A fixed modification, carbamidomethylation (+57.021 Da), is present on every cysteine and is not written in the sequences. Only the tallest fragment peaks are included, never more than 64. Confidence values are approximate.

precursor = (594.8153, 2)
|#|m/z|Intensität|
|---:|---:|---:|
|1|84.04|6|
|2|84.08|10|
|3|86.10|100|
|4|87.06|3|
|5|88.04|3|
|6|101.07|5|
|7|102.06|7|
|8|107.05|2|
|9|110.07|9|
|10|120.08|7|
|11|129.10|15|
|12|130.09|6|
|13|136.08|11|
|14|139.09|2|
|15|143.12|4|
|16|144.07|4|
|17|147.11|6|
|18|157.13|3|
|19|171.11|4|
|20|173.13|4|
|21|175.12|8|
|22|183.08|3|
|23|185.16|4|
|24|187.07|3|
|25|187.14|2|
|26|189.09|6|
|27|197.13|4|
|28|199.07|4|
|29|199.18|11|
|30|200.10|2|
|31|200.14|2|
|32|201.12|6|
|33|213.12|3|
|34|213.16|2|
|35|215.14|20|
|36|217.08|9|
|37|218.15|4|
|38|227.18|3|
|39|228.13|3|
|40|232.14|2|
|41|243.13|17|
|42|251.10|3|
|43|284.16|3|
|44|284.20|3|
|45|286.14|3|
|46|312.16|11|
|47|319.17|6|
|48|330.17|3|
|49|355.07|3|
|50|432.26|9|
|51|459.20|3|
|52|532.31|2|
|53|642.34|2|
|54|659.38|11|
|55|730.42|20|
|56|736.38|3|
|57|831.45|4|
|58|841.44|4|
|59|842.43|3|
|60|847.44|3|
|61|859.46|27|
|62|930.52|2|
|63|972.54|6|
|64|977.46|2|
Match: DTIEANILSGR - confident
Elemental formula: C49H85N15O19; Monoisotopic mass: 1187.6146 Da; Error: +1.2 ppm; Cleavages seen: 8 of 10; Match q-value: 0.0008; Protein match: DUF234 domain-containing protein (HMP0721_0828, E6MFR7); Protein positions: 214-224; Species: Pseudoramibacter alactolyticus; Precursor neutral mass: 1187.616 Da
Assignments:
y(1): 175.12
y(2): 232.14
y(3): 319.17
y(4): 432.26
y(6): 659.38
y(7): 730.42
y(8): 859.46
y(9): 972.54
b(2): 217.08
b(3): 330.17
b(4): 459.20
b(2)-18: 199.07
b(3)-18: 312.16
a(1): 88.04
a(2): 189.09
int LS-28: 173.13
int TI-28: 187.14
int TI-18: 197.13
int IL-28: 199.18
int NI-28: 200.14
int LS: 201.12
int TI: 215.14
int IL: 227.18
int NI: 228.13
int IE: 243.13
immonium E-18: 84.04
immonium L/I: 86.10
immonium N: 87.06
immonium E: 102.06

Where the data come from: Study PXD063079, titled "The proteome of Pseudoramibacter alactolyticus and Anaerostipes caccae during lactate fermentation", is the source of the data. The study's record names Anaerostipes caccae and Pseudoramibacter alactolyticus. Mid-exponential cell pellets lysed by bead beating in deoxycholate/B-PER, TCA precipitation, reduction/alkylation, trypsin digestion, C18 tip cleanup; label-free nanoLC-MS/MS on Q Exactive, C18, positive mode, Top10 DDA. Sample details: material: cells; time: mid-exponential phase. enzyme=trypsin. The mass spectrometer used was Q Exactive, with HCD as the fragmentation method.